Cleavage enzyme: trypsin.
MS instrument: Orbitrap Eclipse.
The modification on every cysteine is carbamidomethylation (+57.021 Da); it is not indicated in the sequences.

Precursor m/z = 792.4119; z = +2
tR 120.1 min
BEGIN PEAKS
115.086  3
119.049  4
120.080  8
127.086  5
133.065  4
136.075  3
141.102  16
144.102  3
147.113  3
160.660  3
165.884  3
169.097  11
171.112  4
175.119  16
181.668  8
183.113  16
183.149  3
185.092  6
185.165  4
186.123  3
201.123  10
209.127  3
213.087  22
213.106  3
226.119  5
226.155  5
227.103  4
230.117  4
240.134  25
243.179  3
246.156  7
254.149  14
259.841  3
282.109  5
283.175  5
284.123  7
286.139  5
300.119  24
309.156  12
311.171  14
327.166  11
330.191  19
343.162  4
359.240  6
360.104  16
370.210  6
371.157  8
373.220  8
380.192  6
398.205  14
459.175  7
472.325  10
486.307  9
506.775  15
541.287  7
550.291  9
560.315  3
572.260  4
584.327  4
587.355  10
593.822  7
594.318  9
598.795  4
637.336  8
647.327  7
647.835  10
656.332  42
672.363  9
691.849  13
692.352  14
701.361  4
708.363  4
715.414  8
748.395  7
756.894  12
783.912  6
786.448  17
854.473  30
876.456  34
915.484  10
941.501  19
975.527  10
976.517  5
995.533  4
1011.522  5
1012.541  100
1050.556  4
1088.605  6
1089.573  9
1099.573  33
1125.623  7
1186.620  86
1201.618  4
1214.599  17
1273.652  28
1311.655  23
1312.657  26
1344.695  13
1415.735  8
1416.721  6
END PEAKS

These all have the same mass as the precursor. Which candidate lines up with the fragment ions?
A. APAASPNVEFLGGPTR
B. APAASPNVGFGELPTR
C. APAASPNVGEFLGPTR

B
b and y ions matched in the spectrum: 17 for A, 19 for B and 17 for C.

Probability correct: 99%
Annotated peaks:
ion	m/z
imm F	120.080
a2	141.102
b2	169.097
y1	175.119
b3	240.134
a4	283.175
b4	311.171
internal-PAAS	327.166
a5	370.210
y3	373.220
b5-H2O	380.192
b5	398.205
y4	486.307
y11++	593.822
y11++ M+1	594.318
y12++	637.336
y6	672.363
b8	708.363
y15++	756.894
parent-NH3++	783.912
y8	876.456
y9	975.527
y10	1089.573
y11	1186.620
y12	1273.652
y13	1344.695
y14	1415.735
Likely interfering peptide: LSAPDSPEAQDLLAR (2+, m/z 791.91): b2 201.123, y2 246.156, y3 359.240, y4 472.325, y5 587.355, y6 715.414, y7 786.448, y8 915.484, y9 1012.541, y10 1099.573, y11 1214.599, y12 1311.655